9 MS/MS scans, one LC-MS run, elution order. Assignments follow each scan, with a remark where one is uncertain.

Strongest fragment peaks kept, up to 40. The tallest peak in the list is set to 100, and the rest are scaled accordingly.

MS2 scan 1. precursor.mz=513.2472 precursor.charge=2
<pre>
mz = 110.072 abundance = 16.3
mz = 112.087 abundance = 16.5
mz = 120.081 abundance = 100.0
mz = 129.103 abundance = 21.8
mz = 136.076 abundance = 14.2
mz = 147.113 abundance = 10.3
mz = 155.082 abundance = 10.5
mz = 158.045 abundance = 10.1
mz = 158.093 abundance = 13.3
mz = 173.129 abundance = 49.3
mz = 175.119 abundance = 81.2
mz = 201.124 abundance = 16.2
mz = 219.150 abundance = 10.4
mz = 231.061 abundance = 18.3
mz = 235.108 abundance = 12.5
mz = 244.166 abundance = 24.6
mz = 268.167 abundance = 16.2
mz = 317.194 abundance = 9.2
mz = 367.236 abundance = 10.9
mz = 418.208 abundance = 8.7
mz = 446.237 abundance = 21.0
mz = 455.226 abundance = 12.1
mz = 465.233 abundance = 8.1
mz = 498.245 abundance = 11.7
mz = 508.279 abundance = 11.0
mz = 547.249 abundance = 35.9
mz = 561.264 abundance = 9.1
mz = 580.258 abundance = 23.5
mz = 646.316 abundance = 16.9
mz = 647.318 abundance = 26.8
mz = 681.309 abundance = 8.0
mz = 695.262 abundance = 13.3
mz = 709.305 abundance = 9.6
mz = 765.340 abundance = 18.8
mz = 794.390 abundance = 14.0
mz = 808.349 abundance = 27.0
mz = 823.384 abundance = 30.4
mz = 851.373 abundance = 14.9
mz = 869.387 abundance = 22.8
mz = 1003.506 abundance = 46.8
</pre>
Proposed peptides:
1. SLLEDEAAR plus a sodium ion in place of a proton (+21.982 Da), site not determined	90%
Assigned peaks:
<pre>
mz = 110.072 abundance = 16.3 label = ?
mz = 112.087 abundance = 16.5 label = imm R-NH3
mz = 120.081 abundance = 100.0 label = ?
mz = 129.103 abundance = 21.8 label = ?
mz = 136.076 abundance = 14.2 label = ?
mz = 147.113 abundance = 10.3 label = ?
mz = 155.082 abundance = 10.5 label = ?
mz = 158.045 abundance = 10.1 label = ?
mz = 158.093 abundance = 13.3 label = y1-NH3
mz = 173.129 abundance = 49.3 label = a2
mz = 175.119 abundance = 81.2 label = y1
mz = 201.124 abundance = 16.2 label = b2
mz = 219.150 abundance = 10.4 label = ?
mz = 231.061 abundance = 18.3 label = ?
mz = 235.108 abundance = 12.5 label = ?
mz = 244.166 abundance = 24.6 label = ?
mz = 268.167 abundance = 16.2 label = ?
mz = 317.194 abundance = 9.2 label = y3
mz = 367.236 abundance = 10.9 label = ?
mz = 418.208 abundance = 8.7 label = ?
mz = 446.237 abundance = 21.0 label = y4
mz = 455.226 abundance = 12.1 label = ?
mz = 465.233 abundance = 8.1 label = b4
mz = 498.245 abundance = 11.7 label = ?
mz = 508.279 abundance = 11.0 label = ?
mz = 547.249 abundance = 35.9 label = ?
mz = 561.264 abundance = 9.1 label = y5
mz = 580.258 abundance = 23.5 label = b5
mz = 646.316 abundance = 16.9 label = ?
mz = 647.318 abundance = 26.8 label = ?
mz = 681.309 abundance = 8.0 label = a6
mz = 695.262 abundance = 13.3 label = y6-NH3
mz = 709.305 abundance = 9.6 label = b6
mz = 765.340 abundance = 18.8 label = ?
mz = 794.390 abundance = 14.0 label = ?
mz = 808.349 abundance = 27.0 label = y7-NH3
mz = 823.384 abundance = 30.4 label = a8
mz = 851.373 abundance = 14.9 label = b8
mz = 869.387 abundance = 22.8 label = ?
mz = 1003.506 abundance = 46.8 label = ?
</pre>

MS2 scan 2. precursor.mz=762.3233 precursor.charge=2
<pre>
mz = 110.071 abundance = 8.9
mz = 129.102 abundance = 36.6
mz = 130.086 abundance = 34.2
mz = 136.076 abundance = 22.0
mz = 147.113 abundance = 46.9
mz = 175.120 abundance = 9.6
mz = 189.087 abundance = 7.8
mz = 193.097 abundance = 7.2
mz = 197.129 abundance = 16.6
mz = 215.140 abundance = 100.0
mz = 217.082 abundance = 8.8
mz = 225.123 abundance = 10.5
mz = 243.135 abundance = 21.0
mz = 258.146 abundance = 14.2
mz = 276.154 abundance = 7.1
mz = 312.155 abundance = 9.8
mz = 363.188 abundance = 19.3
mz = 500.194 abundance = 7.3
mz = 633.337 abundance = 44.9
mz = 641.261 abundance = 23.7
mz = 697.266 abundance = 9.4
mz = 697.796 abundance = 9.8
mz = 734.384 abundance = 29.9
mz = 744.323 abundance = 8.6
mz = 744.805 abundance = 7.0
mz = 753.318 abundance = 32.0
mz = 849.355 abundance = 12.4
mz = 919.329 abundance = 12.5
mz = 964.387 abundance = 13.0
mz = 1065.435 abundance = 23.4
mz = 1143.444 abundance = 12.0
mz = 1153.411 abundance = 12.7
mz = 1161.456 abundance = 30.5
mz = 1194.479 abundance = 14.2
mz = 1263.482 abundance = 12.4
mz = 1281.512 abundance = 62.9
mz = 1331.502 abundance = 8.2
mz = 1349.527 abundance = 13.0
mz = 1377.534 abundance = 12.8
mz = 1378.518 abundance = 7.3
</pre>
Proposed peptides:
1. ELSETDSVYDSEK, carrying a sodium ion in place of a proton (+21.982 Da) at an undetermined site	90%
Assigned peaks:
<pre>
mz = 110.071 abundance = 8.9 label = ?
mz = 129.102 abundance = 36.6 label = y1-H2O
mz = 130.086 abundance = 34.2 label = y1-NH3
mz = 136.076 abundance = 22.0 label = imm Y
mz = 147.113 abundance = 46.9 label = y1
mz = 175.120 abundance = 9.6 label = ?
mz = 189.087 abundance = 7.8 label = int. SE-CO
mz = 193.097 abundance = 7.2 label = ?
mz = 197.129 abundance = 16.6 label = ?
mz = 215.140 abundance = 100.0 label = a2
mz = 217.082 abundance = 8.8 label = int. SE
mz = 225.123 abundance = 10.5 label = b2-H2O
mz = 243.135 abundance = 21.0 label = b2
mz = 258.146 abundance = 14.2 label = y2-H2O
mz = 276.154 abundance = 7.1 label = y2
mz = 312.155 abundance = 9.8 label = b3-H2O
mz = 363.188 abundance = 19.3 label = y3
mz = 500.194 abundance = 7.3 label = ?
mz = 633.337 abundance = 44.9 label = ?
mz = 641.261 abundance = 23.7 label = y11++
mz = 697.266 abundance = 9.4 label = b6
mz = 697.796 abundance = 9.8 label = y12++
mz = 734.384 abundance = 29.9 label = ?
mz = 744.323 abundance = 8.6 label = ?
mz = 744.805 abundance = 7.0 label = ?
mz = 753.318 abundance = 32.0 label = p-H2O++
mz = 849.355 abundance = 12.4 label = ?
mz = 919.329 abundance = 12.5 label = ?
mz = 964.387 abundance = 13.0 label = y8
mz = 1065.435 abundance = 23.4 label = y9
mz = 1143.444 abundance = 12.0 label = b10-H2O
mz = 1153.411 abundance = 12.7 label = ?
mz = 1161.456 abundance = 30.5 label = b10
mz = 1194.479 abundance = 14.2 label = y10
mz = 1263.482 abundance = 12.4 label = ?
mz = 1281.512 abundance = 62.9 label = y11
mz = 1331.502 abundance = 8.2 label = ?
mz = 1349.527 abundance = 13.0 label = ?
mz = 1377.534 abundance = 12.8 label = b12
mz = 1378.518 abundance = 7.3 label = ?
</pre>

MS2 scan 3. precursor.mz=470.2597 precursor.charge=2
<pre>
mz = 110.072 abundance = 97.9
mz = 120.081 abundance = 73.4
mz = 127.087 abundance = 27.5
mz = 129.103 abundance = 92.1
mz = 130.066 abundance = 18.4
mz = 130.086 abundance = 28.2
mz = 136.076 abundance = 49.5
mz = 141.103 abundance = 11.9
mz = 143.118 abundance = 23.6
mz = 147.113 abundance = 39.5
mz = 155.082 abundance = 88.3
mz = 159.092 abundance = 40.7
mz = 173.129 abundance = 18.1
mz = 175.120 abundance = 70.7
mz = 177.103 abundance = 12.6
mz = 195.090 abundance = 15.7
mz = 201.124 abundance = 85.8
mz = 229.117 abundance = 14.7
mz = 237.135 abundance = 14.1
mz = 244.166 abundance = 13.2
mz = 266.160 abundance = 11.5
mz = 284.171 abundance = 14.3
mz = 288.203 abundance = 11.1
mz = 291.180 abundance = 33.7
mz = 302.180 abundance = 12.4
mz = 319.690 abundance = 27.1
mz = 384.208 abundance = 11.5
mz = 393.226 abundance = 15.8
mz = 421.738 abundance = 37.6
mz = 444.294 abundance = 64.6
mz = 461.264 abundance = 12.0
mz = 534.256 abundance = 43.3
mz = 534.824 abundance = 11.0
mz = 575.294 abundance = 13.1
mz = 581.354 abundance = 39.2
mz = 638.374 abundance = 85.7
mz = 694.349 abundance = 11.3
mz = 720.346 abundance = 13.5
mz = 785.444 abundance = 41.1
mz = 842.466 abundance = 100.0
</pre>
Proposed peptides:
1. PGFGHGVLR	99%
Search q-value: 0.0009
Assigned peaks:
<pre>
mz = 110.072 abundance = 97.9 label = imm H
mz = 120.081 abundance = 73.4 label = imm F
mz = 127.087 abundance = 27.5 label = a2
mz = 129.103 abundance = 92.1 label = ?
mz = 130.066 abundance = 18.4 label = ?
mz = 130.086 abundance = 28.2 label = ?
mz = 136.076 abundance = 49.5 label = ?
mz = 141.103 abundance = 11.9 label = ?
mz = 143.118 abundance = 23.6 label = ?
mz = 147.113 abundance = 39.5 label = ?
mz = 155.082 abundance = 88.3 label = b2
mz = 159.092 abundance = 40.7 label = ?
mz = 173.129 abundance = 18.1 label = ?
mz = 175.120 abundance = 70.7 label = y1
mz = 177.103 abundance = 12.6 label = ?
mz = 195.090 abundance = 15.7 label = int. GH
mz = 201.124 abundance = 85.8 label = ?
mz = 229.117 abundance = 14.7 label = ?
mz = 237.135 abundance = 14.1 label = ?
mz = 244.166 abundance = 13.2 label = ?
mz = 266.160 abundance = 11.5 label = ?
mz = 284.171 abundance = 14.3 label = ?
mz = 288.203 abundance = 11.1 label = y2
mz = 291.180 abundance = 33.7 label = y5++
mz = 302.180 abundance = 12.4 label = ?
mz = 319.690 abundance = 27.1 label = y6++
mz = 384.208 abundance = 11.5 label = ?
mz = 393.226 abundance = 15.8 label = y7++
mz = 421.738 abundance = 37.6 label = y8++
mz = 444.294 abundance = 64.6 label = y4
mz = 461.264 abundance = 12.0 label = ?
mz = 534.256 abundance = 43.3 label = ?
mz = 534.824 abundance = 11.0 label = ?
mz = 575.294 abundance = 13.1 label = ?
mz = 581.354 abundance = 39.2 label = y5
mz = 638.374 abundance = 85.7 label = y6
mz = 694.349 abundance = 11.3 label = ?
mz = 720.346 abundance = 13.5 label = ?
mz = 785.444 abundance = 41.1 label = y7
mz = 842.466 abundance = 100.0 label = y8
</pre>

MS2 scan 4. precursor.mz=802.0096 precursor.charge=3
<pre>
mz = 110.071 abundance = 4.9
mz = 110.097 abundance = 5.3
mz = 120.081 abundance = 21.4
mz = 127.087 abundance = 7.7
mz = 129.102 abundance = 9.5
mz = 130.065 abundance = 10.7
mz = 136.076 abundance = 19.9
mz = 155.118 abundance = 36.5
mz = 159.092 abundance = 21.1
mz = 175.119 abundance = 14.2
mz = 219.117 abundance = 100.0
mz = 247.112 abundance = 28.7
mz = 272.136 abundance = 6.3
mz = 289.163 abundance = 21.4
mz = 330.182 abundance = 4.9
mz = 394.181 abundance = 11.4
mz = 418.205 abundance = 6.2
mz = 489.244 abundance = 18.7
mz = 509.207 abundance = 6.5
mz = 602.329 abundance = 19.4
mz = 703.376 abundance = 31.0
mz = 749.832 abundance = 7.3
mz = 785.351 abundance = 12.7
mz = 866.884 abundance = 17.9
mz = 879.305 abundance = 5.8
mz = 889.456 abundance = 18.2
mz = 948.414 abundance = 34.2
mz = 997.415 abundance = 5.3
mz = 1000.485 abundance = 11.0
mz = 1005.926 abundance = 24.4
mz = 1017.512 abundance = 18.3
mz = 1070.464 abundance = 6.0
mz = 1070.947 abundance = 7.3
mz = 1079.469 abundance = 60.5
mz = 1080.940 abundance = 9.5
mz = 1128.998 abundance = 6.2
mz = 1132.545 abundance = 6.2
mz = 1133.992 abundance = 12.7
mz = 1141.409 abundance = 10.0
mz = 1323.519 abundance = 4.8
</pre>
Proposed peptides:
1. M(ox)VFDYYASGAEDQWTLAENR with a sodium ion in place of a proton (+21.982 Da); the site is not settled	90%
Assigned peaks:
<pre>
mz = 110.071 abundance = 4.9 label = ?
mz = 110.097 abundance = 5.3 label = ?
mz = 120.081 abundance = 21.4 label = imm F
mz = 127.087 abundance = 7.7 label = ?
mz = 129.102 abundance = 9.5 label = ?
mz = 130.065 abundance = 10.7 label = ?
mz = 136.076 abundance = 19.9 label = imm Y
mz = 155.118 abundance = 36.5 label = ?
mz = 159.092 abundance = 21.1 label = imm W
mz = 175.119 abundance = 14.2 label = y1
mz = 219.117 abundance = 100.0 label = a2
mz = 247.112 abundance = 28.7 label = b2
mz = 272.136 abundance = 6.3 label = y2-NH3
mz = 289.163 abundance = 21.4 label = y2
mz = 330.182 abundance = 4.9 label = b3-CH4SO
mz = 394.181 abundance = 11.4 label = b3
mz = 418.205 abundance = 6.2 label = y3
mz = 489.244 abundance = 18.7 label = y4
mz = 509.207 abundance = 6.5 label = b4
mz = 602.329 abundance = 19.4 label = y5
mz = 703.376 abundance = 31.0 label = y6
mz = 749.832 abundance = 7.3 label = y13++
mz = 785.351 abundance = 12.7 label = y14++
mz = 866.884 abundance = 17.9 label = y15++
mz = 879.305 abundance = 5.8 label = ?
mz = 889.456 abundance = 18.2 label = y7
mz = 948.414 abundance = 34.2 label = y16++
mz = 997.415 abundance = 5.3 label = y17-NH3++
mz = 1000.485 abundance = 11.0 label = y8-NH3
mz = 1005.926 abundance = 24.4 label = y17++
mz = 1017.512 abundance = 18.3 label = y8
mz = 1070.464 abundance = 6.0 label = y18-H2O++
mz = 1070.947 abundance = 7.3 label = y18-NH3++
mz = 1079.469 abundance = 60.5 label = y18++
mz = 1080.940 abundance = 9.5 label = ?
mz = 1128.998 abundance = 6.2 label = y19++
mz = 1132.545 abundance = 6.2 label = y9
mz = 1133.992 abundance = 12.7 label = ?
mz = 1141.409 abundance = 10.0 label = ?
mz = 1323.519 abundance = 4.8 label = b12-CH4SO
</pre>

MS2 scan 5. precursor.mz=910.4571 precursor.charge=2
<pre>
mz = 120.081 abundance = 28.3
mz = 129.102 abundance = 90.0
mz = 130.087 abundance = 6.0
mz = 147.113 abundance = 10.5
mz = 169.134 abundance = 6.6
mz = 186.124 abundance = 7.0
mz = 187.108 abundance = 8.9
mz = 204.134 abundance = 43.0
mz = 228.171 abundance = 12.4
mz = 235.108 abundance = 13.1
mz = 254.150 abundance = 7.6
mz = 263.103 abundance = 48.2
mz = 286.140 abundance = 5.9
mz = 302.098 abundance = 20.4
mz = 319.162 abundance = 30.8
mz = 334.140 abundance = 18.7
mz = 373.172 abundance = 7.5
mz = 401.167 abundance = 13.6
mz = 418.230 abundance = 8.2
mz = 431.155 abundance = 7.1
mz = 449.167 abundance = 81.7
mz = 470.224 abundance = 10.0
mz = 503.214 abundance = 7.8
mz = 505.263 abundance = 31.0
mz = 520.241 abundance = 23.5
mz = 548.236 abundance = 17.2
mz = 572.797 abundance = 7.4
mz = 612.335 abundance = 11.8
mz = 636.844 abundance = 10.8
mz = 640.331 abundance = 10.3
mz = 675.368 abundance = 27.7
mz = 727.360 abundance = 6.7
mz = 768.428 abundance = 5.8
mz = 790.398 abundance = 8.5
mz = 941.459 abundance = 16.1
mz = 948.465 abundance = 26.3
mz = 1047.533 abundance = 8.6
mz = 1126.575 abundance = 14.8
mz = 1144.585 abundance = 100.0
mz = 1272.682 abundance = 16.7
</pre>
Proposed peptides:
1. FDADVKPVGTDGISVDGK	99%
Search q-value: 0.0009
Assigned peaks:
<pre>
mz = 120.081 abundance = 28.3 label = imm F
mz = 129.102 abundance = 90.0 label = y1-H2O
mz = 130.087 abundance = 6.0 label = y1-NH3
mz = 147.113 abundance = 10.5 label = y1
mz = 169.134 abundance = 6.6 label = ?
mz = 186.124 abundance = 7.0 label = y2-H2O
mz = 187.108 abundance = 8.9 label = y2-NH3
mz = 204.134 abundance = 43.0 label = y2
mz = 228.171 abundance = 12.4 label = int. VK
mz = 235.108 abundance = 13.1 label = a2
mz = 254.150 abundance = 7.6 label = int. PVG
mz = 263.103 abundance = 48.2 label = b2
mz = 286.140 abundance = 5.9 label = int. ADV
mz = 302.098 abundance = 20.4 label = int. DAD
mz = 319.162 abundance = 30.8 label = y3
mz = 334.140 abundance = 18.7 label = b3
mz = 373.172 abundance = 7.5 label = int. VGTD
mz = 401.167 abundance = 13.6 label = int. DADV
mz = 418.230 abundance = 8.2 label = y4
mz = 431.155 abundance = 7.1 label = b4-H2O
mz = 449.167 abundance = 81.7 label = b4
mz = 470.224 abundance = 10.0 label = int. PVGTD
mz = 503.214 abundance = 7.8 label = ?
mz = 505.263 abundance = 31.0 label = y5
mz = 520.241 abundance = 23.5 label = a5
mz = 548.236 abundance = 17.2 label = b5
mz = 572.797 abundance = 7.4 label = y12++
mz = 612.335 abundance = 11.8 label = ?
mz = 636.844 abundance = 10.8 label = y13++
mz = 640.331 abundance = 10.3 label = ?
mz = 675.368 abundance = 27.7 label = y7
mz = 727.360 abundance = 6.7 label = ?
mz = 768.428 abundance = 5.8 label = ?
mz = 790.398 abundance = 8.5 label = y8
mz = 941.459 abundance = 16.1 label = ?
mz = 948.465 abundance = 26.3 label = y10
mz = 1047.533 abundance = 8.6 label = y11
mz = 1126.575 abundance = 14.8 label = y12-H2O
mz = 1144.585 abundance = 100.0 label = y12
mz = 1272.682 abundance = 16.7 label = y13
</pre>

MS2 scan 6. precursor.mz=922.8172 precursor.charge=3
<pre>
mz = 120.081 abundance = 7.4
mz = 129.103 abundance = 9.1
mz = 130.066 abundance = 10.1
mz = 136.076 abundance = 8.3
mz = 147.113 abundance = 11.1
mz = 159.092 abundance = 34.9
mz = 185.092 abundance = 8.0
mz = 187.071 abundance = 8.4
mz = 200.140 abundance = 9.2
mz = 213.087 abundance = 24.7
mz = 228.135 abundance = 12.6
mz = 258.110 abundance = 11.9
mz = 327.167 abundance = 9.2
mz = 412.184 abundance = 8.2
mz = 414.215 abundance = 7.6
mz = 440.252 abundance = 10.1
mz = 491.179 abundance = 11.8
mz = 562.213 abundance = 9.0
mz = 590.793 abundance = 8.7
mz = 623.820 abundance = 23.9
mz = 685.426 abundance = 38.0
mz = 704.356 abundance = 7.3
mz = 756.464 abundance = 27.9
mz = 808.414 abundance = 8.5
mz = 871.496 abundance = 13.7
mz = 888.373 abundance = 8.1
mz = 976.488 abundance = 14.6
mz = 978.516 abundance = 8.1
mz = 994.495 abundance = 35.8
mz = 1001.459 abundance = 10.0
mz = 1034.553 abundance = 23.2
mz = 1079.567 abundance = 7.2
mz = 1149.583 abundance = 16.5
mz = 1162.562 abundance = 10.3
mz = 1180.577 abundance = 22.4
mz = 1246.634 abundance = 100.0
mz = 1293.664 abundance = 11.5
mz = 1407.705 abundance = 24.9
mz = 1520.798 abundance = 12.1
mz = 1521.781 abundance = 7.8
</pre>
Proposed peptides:
1. EGAATAVSHGLWLNIPDYDAPTQLVK	90%
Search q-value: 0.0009
Assigned peaks:
<pre>
mz = 120.081 abundance = 7.4 label = ?
mz = 129.103 abundance = 9.1 label = y1-H2O
mz = 130.066 abundance = 10.1 label = ?
mz = 136.076 abundance = 8.3 label = imm Y
mz = 147.113 abundance = 11.1 label = y1
mz = 159.092 abundance = 34.9 label = imm W
mz = 185.092 abundance = 8.0 label = int. PD-CO
mz = 187.071 abundance = 8.4 label = b2
mz = 200.140 abundance = 9.2 label = int. LN-CO
mz = 213.087 abundance = 24.7 label = int. PD
mz = 228.135 abundance = 12.6 label = int. LN
mz = 258.110 abundance = 11.9 label = b3
mz = 327.167 abundance = 9.2 label = int. PTQ
mz = 412.184 abundance = 8.2 label = b5-H2O
mz = 414.215 abundance = 7.6 label = int. WLN
mz = 440.252 abundance = 10.1 label = int. PTQL
mz = 491.179 abundance = 11.8 label = int. PDYD
mz = 562.213 abundance = 9.0 label = int. PDYDA
mz = 590.793 abundance = 8.7 label = b12++
mz = 623.820 abundance = 23.9 label = y11++
mz = 685.426 abundance = 38.0 label = y6
mz = 704.356 abundance = 7.3 label = b14++
mz = 756.464 abundance = 27.9 label = y7
mz = 808.414 abundance = 8.5 label = ?
mz = 871.496 abundance = 13.7 label = y8
mz = 888.373 abundance = 8.1 label = ?
mz = 976.488 abundance = 14.6 label = b11-H2O
mz = 978.516 abundance = 8.1 label = ?
mz = 994.495 abundance = 35.8 label = b11
mz = 1001.459 abundance = 10.0 label = ?
mz = 1034.553 abundance = 23.2 label = y9
mz = 1079.567 abundance = 7.2 label = ?
mz = 1149.583 abundance = 16.5 label = y10
mz = 1162.562 abundance = 10.3 label = b12-H2O
mz = 1180.577 abundance = 22.4 label = b12
mz = 1246.634 abundance = 100.0 label = y11
mz = 1293.664 abundance = 11.5 label = b13
mz = 1407.705 abundance = 24.9 label = b14
mz = 1520.798 abundance = 12.1 label = b15
mz = 1521.781 abundance = 7.8 label = ?
</pre>

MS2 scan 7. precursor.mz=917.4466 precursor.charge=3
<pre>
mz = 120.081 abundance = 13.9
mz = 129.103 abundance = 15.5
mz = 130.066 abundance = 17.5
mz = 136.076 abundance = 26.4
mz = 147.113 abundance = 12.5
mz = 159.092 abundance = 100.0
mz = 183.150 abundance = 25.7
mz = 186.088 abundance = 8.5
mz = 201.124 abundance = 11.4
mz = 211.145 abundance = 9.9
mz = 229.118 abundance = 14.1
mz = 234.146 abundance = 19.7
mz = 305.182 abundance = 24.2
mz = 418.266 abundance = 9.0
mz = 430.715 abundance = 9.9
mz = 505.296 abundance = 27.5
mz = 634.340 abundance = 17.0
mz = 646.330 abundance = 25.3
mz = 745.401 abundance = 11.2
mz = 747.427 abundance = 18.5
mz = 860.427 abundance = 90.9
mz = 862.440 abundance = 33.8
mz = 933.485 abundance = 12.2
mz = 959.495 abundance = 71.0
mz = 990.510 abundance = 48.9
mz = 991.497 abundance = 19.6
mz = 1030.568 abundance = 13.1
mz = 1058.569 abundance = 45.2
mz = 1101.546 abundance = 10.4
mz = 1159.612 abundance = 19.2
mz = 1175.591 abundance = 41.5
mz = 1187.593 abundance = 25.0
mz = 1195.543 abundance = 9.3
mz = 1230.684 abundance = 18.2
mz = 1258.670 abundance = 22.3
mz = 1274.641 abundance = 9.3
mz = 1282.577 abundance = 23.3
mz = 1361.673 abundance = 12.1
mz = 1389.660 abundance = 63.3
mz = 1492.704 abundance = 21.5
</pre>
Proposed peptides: no peptide assigned

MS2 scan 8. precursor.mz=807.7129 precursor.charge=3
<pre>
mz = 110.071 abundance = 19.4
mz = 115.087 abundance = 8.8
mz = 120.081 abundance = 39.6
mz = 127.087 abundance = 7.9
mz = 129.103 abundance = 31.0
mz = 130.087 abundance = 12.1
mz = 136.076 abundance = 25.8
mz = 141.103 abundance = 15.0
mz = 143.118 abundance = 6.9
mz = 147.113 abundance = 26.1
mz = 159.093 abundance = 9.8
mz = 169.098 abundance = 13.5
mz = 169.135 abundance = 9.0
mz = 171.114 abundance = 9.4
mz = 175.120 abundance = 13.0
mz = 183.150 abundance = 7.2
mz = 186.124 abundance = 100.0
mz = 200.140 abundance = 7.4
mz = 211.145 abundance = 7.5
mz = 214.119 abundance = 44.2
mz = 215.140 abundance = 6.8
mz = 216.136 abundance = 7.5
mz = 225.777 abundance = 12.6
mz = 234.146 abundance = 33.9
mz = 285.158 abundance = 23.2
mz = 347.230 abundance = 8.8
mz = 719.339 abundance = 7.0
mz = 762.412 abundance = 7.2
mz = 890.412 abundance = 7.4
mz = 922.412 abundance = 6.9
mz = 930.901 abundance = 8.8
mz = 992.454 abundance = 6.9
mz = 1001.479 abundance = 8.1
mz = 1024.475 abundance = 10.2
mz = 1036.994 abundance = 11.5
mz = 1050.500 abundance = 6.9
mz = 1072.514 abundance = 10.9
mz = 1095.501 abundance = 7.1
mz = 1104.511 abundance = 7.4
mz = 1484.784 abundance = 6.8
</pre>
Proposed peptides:
1. NVAAGM(ox)TGGLAYILDEDDTLISK and a potassium ion in place of a proton (+37.956 Da), position not fixed by the fragments	40%
2. none of these	60%
Assigned peaks:
<pre>
mz = 110.071 abundance = 19.4 label = ?
mz = 115.087 abundance = 8.8 label = ?
mz = 120.081 abundance = 39.6 label = ?
mz = 127.087 abundance = 7.9 label = ?
mz = 129.103 abundance = 31.0 label = y1-H2O
mz = 130.087 abundance = 12.1 label = y1-NH3
mz = 136.076 abundance = 25.8 label = imm Y
mz = 141.103 abundance = 15.0 label = ?
mz = 143.118 abundance = 6.9 label = int. VA-CO
mz = 147.113 abundance = 26.1 label = y1
mz = 159.093 abundance = 9.8 label = ?
mz = 169.098 abundance = 13.5 label = ?
mz = 169.135 abundance = 9.0 label = ?
mz = 171.114 abundance = 9.4 label = int. VA
mz = 175.120 abundance = 13.0 label = ?
mz = 183.150 abundance = 7.2 label = ?
mz = 186.124 abundance = 100.0 label = a2
mz = 200.140 abundance = 7.4 label = ?
mz = 211.145 abundance = 7.5 label = ?
mz = 214.119 abundance = 44.2 label = b2
mz = 215.140 abundance = 6.8 label = int. TL
mz = 216.136 abundance = 7.5 label = y2-H2O
mz = 225.777 abundance = 12.6 label = ?
mz = 234.146 abundance = 33.9 label = y2
mz = 285.158 abundance = 23.2 label = b3
mz = 347.230 abundance = 8.8 label = y3
mz = 719.339 abundance = 7.0 label = ?
mz = 762.412 abundance = 7.2 label = ?
mz = 890.412 abundance = 7.4 label = ?
mz = 922.412 abundance = 6.9 label = ?
mz = 930.901 abundance = 8.8 label = ?
mz = 992.454 abundance = 6.9 label = ?
mz = 1001.479 abundance = 8.1 label = ?
mz = 1024.475 abundance = 10.2 label = y19-H2O++
mz = 1036.994 abundance = 11.5 label = ?
mz = 1050.500 abundance = 6.9 label = ?
mz = 1072.514 abundance = 10.9 label = y21-CH4SO++
mz = 1095.501 abundance = 7.1 label = y21-H2O++
mz = 1104.511 abundance = 7.4 label = y21++
mz = 1484.784 abundance = 6.8 label = ?
</pre>

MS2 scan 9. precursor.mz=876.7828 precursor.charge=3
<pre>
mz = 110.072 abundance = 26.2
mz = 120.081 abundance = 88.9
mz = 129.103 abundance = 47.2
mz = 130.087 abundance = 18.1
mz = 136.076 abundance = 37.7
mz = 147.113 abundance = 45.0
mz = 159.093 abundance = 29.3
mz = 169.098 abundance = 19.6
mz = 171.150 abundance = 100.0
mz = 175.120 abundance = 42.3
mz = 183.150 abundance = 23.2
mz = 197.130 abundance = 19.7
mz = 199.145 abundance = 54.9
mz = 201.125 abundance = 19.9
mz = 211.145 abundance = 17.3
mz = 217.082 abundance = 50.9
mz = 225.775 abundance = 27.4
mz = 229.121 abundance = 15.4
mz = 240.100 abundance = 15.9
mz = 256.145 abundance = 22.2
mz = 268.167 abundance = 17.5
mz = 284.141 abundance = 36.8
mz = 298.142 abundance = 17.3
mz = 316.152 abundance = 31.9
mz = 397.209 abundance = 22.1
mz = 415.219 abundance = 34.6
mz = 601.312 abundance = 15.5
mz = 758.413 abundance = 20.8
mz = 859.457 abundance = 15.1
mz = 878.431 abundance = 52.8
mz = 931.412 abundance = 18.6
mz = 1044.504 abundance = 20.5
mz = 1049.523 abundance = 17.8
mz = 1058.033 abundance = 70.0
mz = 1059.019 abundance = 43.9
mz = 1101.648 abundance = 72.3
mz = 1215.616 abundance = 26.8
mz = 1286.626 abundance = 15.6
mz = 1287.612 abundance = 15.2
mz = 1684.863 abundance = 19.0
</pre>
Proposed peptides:
1. VVSEVPWFGIEQEYTLLQQNVK and a sodium ion in place of a proton (+21.982 Da), position not fixed by the fragments	40%
2. none of these	60%
Assigned peaks:
<pre>
mz = 110.072 abundance = 26.2 label = ?
mz = 120.081 abundance = 88.9 label = imm F
mz = 129.103 abundance = 47.2 label = y1-H2O
mz = 130.087 abundance = 18.1 label = y1-NH3
mz = 136.076 abundance = 37.7 label = imm Y
mz = 147.113 abundance = 45.0 label = y1
mz = 159.093 abundance = 29.3 label = imm W
mz = 169.098 abundance = 19.6 label = ?
mz = 171.150 abundance = 100.0 label = a2
mz = 175.120 abundance = 42.3 label = ?
mz = 183.150 abundance = 23.2 label = ?
mz = 197.130 abundance = 19.7 label = int. VP
mz = 199.145 abundance = 54.9 label = b2
mz = 201.125 abundance = 19.9 label = int. EV-CO
mz = 211.145 abundance = 17.3 label = ?
mz = 217.082 abundance = 50.9 label = int. SE
mz = 225.775 abundance = 27.4 label = ?
mz = 229.121 abundance = 15.4 label = int. EV
mz = 240.100 abundance = 15.9 label = ?
mz = 256.145 abundance = 22.2 label = int. PW-CO
mz = 268.167 abundance = 17.5 label = b3-H2O
mz = 284.141 abundance = 36.8 label = int. PW
mz = 298.142 abundance = 17.3 label = int. VSE-H2O
mz = 316.152 abundance = 31.9 label = int. VSE
mz = 397.209 abundance = 22.1 label = b4-H2O
mz = 415.219 abundance = 34.6 label = b4
mz = 601.312 abundance = 15.5 label = int. PWFGI
mz = 758.413 abundance = 20.8 label = ?
mz = 859.457 abundance = 15.1 label = ?
mz = 878.431 abundance = 52.8 label = ?
mz = 931.412 abundance = 18.6 label = ?
mz = 1044.504 abundance = 20.5 label = ?
mz = 1049.523 abundance = 17.8 label = y17-NH3++
mz = 1058.033 abundance = 70.0 label = y17++
mz = 1059.019 abundance = 43.9 label = ?
mz = 1101.648 abundance = 72.3 label = ?
mz = 1215.616 abundance = 26.8 label = y20++
mz = 1286.626 abundance = 15.6 label = ?
mz = 1287.612 abundance = 15.2 label = ?
mz = 1684.863 abundance = 19.0 label = y14
</pre>

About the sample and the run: Proteins were digested with trypsin. MS/MS fragmentation: HCD.